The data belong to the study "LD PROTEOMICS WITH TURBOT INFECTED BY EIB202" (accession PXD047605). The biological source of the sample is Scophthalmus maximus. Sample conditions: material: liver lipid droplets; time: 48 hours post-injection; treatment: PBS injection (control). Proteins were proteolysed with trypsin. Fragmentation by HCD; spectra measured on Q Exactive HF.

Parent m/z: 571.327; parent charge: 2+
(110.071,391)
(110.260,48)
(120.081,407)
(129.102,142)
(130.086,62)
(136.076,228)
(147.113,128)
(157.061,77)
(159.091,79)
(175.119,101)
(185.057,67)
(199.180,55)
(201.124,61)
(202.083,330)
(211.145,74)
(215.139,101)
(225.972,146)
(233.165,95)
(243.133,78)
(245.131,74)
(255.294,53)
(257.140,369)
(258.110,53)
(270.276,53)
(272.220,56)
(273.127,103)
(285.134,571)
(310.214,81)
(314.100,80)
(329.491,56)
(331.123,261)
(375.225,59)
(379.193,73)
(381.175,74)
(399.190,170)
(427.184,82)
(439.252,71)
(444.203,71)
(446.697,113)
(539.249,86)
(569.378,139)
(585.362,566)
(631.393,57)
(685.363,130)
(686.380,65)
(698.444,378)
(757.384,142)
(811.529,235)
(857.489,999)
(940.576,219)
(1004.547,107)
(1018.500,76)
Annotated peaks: 129.102 [y(1)-H2O], 130.086 [y(1)-NH3], 147.113 [y(1)], 185.057 [b(2)-NH3], 202.083 [b(2)], 310.214 [int(PLV)], 314.100 [b(3)-NH3], 331.123 [b(3)], 375.225 [y(3)], 427.184 [b(4)-NH3], 439.252 [int(PLVE)], 444.203 [b(4)], 585.362 [y(5)], 698.444 [y(6)], 811.529 [y(7)], 940.576 [y(8)]
Ranked matches:
1) SNELLPLVEK | 99%
Modified residues: none; Chemical formula: C51H88N12O17; Calculated monoisotopic mass: 1140.6390 Da; Explained intensity: 34%; Bonds covered: 6 of 9; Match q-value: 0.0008; Protein match: Inter-alpha-trypsin inhibitor heavy chain H3 (SMAX5B_014279, A0A2U9BH13); Location: 219-228; Peptide ends: one end was not made by the enzyme; Residues whose order the peaks leave open: S1-N2, P6-L7, V8-E9